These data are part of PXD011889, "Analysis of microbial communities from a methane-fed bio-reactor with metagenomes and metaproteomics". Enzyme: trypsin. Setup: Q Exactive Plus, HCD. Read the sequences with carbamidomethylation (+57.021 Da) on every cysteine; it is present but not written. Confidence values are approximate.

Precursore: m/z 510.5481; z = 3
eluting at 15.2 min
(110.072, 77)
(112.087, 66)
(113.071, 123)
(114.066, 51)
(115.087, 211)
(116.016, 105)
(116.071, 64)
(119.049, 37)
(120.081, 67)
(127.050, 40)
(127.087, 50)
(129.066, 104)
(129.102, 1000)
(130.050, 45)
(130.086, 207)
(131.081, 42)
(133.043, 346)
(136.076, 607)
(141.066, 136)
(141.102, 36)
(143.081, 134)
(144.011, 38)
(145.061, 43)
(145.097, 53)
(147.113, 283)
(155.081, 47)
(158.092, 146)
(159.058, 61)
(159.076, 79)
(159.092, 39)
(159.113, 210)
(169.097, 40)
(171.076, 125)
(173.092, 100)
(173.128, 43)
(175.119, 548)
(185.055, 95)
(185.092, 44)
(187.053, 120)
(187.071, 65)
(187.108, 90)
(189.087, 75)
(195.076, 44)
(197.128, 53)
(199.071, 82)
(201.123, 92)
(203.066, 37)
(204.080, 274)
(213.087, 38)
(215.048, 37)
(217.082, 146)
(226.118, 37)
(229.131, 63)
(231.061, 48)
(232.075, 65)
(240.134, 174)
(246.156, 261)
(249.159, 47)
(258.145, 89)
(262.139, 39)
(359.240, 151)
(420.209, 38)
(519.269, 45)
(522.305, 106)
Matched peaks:
- 175.119: y(1) +R
- 246.156: y(2) +A
- 359.240: y(3) +L
- 522.305: y(4) +Y
- 232.075: b(2) +CA
- 158.092: y(1)-NH3
- 229.131: y(2)-NH3
- 133.043: a(1)
- 204.080: a(2)
- 112.087: immonium R-NH3
- 136.076: immonium Y
Possible peptides:
1. CAEKCDDEYLAR: 90%
Monoisotopic mass: 1528.6286 Da
Precursor mass error: -4.0 ppm
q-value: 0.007
Neutral mass: 1528.622 Da
Order not fixed by the main ion series: C1-A2, E3-E8